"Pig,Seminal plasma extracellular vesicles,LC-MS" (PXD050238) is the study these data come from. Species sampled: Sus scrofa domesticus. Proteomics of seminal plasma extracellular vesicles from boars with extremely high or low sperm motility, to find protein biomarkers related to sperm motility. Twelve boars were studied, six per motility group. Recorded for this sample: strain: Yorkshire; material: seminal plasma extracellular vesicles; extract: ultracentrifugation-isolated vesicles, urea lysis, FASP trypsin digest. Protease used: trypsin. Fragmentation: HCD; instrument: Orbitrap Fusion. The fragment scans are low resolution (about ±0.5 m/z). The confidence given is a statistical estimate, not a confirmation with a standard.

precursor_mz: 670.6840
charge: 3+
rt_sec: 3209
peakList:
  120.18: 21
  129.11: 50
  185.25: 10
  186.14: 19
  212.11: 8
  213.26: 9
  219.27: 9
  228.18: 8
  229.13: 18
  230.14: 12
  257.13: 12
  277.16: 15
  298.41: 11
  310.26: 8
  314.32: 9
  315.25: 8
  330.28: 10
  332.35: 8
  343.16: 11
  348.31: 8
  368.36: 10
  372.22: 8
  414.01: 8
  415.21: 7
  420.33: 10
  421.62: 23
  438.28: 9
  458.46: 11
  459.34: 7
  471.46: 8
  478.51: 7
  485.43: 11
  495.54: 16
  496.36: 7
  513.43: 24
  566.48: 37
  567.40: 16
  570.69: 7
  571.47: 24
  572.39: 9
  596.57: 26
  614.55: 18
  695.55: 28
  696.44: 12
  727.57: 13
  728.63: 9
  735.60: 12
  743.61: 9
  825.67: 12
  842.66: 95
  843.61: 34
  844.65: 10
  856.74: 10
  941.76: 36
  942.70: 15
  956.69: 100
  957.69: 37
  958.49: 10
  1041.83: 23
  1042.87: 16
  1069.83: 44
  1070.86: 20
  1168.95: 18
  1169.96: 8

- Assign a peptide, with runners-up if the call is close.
  * RADAVTLDGGLVFEAGQYK (firm, 99%)

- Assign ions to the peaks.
  b10 956.69, y7 or b8 842.66, b11 1069.83, y5 566.48, b10 M+1 957.69, y8 941.76, y6 695.55, b6-H2O 596.57, b5 513.43, imm F 120.18, b11 M+1 1070.86, b12 or y11 1168.95, b6 614.55, y4 495.54, y5 M+1 567.40, y8 M+1 942.70, b7 727.57, y6 M+1 696.44, y2 310.26, y6^2 348.31, y8^2 471.46, y4-NH3 478.51, y4 M+1 496.36

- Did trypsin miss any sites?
  The enzyme failed to cut after R1, giving a count of 1.

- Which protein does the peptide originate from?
  Lactotransferrin (A0A8D1HC73), residues 70 to 88 (shared; other genes: 3).

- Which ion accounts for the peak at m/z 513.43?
  mz=513.43; ion=b5; description=the first 5 residues (RADAV), charge 1+